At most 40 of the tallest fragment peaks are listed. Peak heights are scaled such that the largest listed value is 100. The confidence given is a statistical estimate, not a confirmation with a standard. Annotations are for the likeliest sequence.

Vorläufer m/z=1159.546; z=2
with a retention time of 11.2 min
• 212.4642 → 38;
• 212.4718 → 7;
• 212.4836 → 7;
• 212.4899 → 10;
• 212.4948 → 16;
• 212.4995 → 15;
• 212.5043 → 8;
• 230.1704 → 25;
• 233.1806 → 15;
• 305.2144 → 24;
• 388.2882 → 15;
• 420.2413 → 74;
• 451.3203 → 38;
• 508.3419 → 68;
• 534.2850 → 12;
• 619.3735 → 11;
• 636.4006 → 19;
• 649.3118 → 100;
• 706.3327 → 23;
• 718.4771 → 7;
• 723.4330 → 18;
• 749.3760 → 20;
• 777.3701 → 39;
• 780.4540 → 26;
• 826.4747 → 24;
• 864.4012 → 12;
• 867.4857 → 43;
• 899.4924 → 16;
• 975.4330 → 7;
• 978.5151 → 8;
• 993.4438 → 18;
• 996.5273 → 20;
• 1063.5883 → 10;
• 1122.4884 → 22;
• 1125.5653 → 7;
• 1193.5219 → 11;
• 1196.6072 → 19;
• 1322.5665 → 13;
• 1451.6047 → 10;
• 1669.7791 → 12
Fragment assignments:
| m/z | ion |
|---|---|
| 451.3203 | y1 |
| 508.3419 | y2 |
| 636.4006 | y3 |
| 723.4330 | y4 |
| 780.4540 | y5 |
| 867.4857 | y6 |
| 996.5273 | y7 |
| 1125.5653 | y8 |
| 1196.6072 | y9 |
| 1669.7791 | y14 |
| 420.2413 | b1 |
| 534.2850 | b2 |
| 649.3118 | b3 |
| 706.3327 | b4 |
| 777.3701 | b5 |
| 864.4012 | b6 |
| 993.4438 | b7 |
| 1122.4884 | b8 |
| 1193.5219 | b9 |
| 1322.5665 | b10 |
| 1451.6047 | b11 |
| 619.3735 | y3-NH3 |
| 978.5151 | y7-H2O |
| 975.4330 | b7-H2O |
| 749.3760 | a5 |
| 305.2144 | tag ion |
Proposed sequence: [TMTpro]-DNDGASEEAEESGSQGK[TMTpro]
Probability correct: 99%
Runners-up: none close
PTMs: a TMTpro tag on the N-terminus and a TMTpro tag on K17 | Molecular formula: C80[13C]14H150N22[15N]4O41 | Intensity explained: 76% | Bond coverage: 16 of 16 | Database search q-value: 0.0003 | From protein: protein-serine/threonine phosphatase (Ppm1b, A0A0G2K7Q5) | Observed mass: 2317.077 Da | Order not fixed by the main ion series: none

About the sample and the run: The sample was sourced from Rattus norvegicus. Conditions of this sample: material: whole brain. Peptides were generated by digestion with trypsin. The instrument was Orbitrap Fusion, and the fragmentation method was HCD.